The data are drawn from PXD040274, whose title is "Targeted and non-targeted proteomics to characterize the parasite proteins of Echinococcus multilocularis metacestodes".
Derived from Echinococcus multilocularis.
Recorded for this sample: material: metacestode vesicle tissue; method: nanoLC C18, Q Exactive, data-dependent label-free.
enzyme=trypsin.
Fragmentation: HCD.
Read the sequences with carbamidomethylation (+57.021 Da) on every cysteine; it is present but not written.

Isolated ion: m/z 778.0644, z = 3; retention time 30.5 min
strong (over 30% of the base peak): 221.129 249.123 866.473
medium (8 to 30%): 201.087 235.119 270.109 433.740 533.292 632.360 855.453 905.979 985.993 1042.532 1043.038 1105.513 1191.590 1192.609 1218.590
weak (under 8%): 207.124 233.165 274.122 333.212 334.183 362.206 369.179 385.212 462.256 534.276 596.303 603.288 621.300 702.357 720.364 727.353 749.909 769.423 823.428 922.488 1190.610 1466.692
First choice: TFICTPDRFQTVPHVAESVK - 0.99
Mods: only the fixed ones | Chemical formula: C104H162N28O31S | Calculated monoisotopic mass: 2331.1682 Da | Intensity explained: 75% | Bond coverage: 10 of 19 | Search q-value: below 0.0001 | Residues the ladder does not order: T1-F2, P6-V12, S18-K20
Annotated peaks:
  201.087 internal AE
  207.124 internal PH-28
  221.129 a2
  235.119 internal PH
  249.123 b2
  274.122 internal IC
  333.212 y3
  362.206 b3
  385.212 y7^2
  433.740 y8^2
  462.256 y4
  533.292 y5
  621.300 internal PHVAES
  632.360 y6
  769.423 y7
  855.453 y15^2
  866.473 y8
  905.979 y16^2
  985.993 y17^2
  1042.532 y18^2
  1043.038 y18^2 iso1